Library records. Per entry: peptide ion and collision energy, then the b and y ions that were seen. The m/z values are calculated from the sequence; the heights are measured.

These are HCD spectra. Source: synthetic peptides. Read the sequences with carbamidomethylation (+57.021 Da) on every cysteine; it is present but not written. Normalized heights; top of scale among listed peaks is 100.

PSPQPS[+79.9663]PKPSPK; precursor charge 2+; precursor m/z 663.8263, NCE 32
```text
185.092 | 12.00 b2
244.166 | 15.00 y2
331.198 | 3.00 y3
428.250 | 23.00 y4
459.228 | 9.00 y8²⁺
571.784 | 100.00 y10²⁺
653.398 | 24.00 y6
917.449 | 66.02 y8
1142.561 | 15.00 y10
1229.593 | 3.00 y11
```

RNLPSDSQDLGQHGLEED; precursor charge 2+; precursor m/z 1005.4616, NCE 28
```text
263.087 | 3.26 y2
271.151 | 4.35 b2
384.235 | 22.83 b3
392.130 | 3.26 y3
562.235 | 6.52 y5
563.778 | 4.35 b10²⁺
568.320 | 3.26 b5
592.289 | 3.26 b11²⁺
656.318 | 4.35 b12²⁺
683.347 | 73.93 b6
699.294 | 55.42 y6
724.847 | 53.27 b13²⁺
753.358 | 79.35 b14²⁺
770.379 | 4.35 b7
809.900 | 77.20 b15²⁺
874.422 | 100.00 b16²⁺
884.374 | 20.65 y8
898.438 | 9.78 b8
938.943 | 100.00 b17²⁺
997.458 | 78.27 y9
1013.465 | 69.58 b9
1112.485 | 8.70 y10
1126.549 | 27.17 b10
1183.570 | 13.05 b11
1311.629 | 55.42 b12
1327.576 | 28.27 y12
1448.688 | 16.31 b13
1626.688 | 8.70 y15
```

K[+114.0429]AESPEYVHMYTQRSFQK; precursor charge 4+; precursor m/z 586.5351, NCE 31
```text
147.113 | 18.01 y1
275.171 | 3.00 y2
314.182 | 18.01 b2
442.552 | 29.00 y10³⁺
443.225 | 27.00 b3
475.575 | 12.00 y11³⁺
529.275 | 17.00 y8²⁺
529.929 | 15.00 y12³⁺
530.257 | 35.01 b4
578.275 | 24.00 b9²⁺
594.795 | 48.00 y9²⁺
605.294 | 87.99 y14³⁺
627.310 | 6.00 b5
634.305 | 38.99 y15³⁺
643.795 | 5.00 b10²⁺
663.325 | 100.00 y10²⁺
677.319 | 10.00 y16³⁺
690.323 | 8.00 b16³⁺
700.998 | 7.00 y17³⁺
712.859 | 34.01 y11²⁺
733.009 | 8.00 b17³⁺
756.352 | 24.00 b6
794.390 | 42.99 y12²⁺
858.912 | 20.00 y13²⁺
894.479 | 9.00 y7
907.438 | 54.98 y14²⁺
919.416 | 18.99 b7
950.954 | 29.00 y15²⁺
961.447 | 6.00 b15²⁺
1018.484 | 9.00 b8
1057.542 | 14.00 y8
1188.583 | 9.00 y9
```

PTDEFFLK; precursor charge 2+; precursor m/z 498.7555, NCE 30
```text
147.113 | 36.01 y1
199.108 | 20.00 b2
260.197 | 22.00 y2
314.135 | 11.00 b3
407.265 | 14.00 y3
443.177 | 13.00 b4
554.334 | 14.00 y4
590.246 | 18.01 b5
683.376 | 17.00 y5
737.314 | 13.00 b6
798.403 | 54.00 y6
899.451 | 100.00 y7
```

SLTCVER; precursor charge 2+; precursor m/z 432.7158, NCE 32
```text
175.119 | 34.01 y1
201.123 | 22.00 b2
282.134 | 2.00 y4²⁺
302.171 | 2.00 b3
304.162 | 10.00 y2
332.658 | 3.00 y5²⁺
403.230 | 28.00 y3
563.261 | 37.01 y4
664.308 | 100.00 y5
777.392 | 2.00 y6
```

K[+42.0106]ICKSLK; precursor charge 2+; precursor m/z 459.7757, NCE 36
```text
147.113 | 100.00 y1
260.197 | 30.00 y2
284.197 | 35.01 b2
318.181 | 4.00 y5²⁺
330.181 | 4.00 b5²⁺
347.229 | 48.00 y3
444.228 | 21.00 b3
475.324 | 18.99 y4
572.323 | 7.00 b4
635.354 | 93.02 y5
659.354 | 31.01 b5
748.439 | 42.99 y6
772.439 | 9.00 b6
```

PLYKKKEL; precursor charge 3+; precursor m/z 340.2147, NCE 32
```text
132.102 | 52.98 y1
211.144 | 83.98 b2
261.145 | 5.00 y2
323.218 | 14.00 y5²⁺
374.207 | 18.99 b3
379.750 | 13.00 b6²⁺
389.239 | 85.01 y3
404.750 | 73.00 y6²⁺
461.292 | 30.00 y7²⁺
517.334 | 100.00 y4
645.429 | 96.00 y5
808.493 | 64.99 y6
```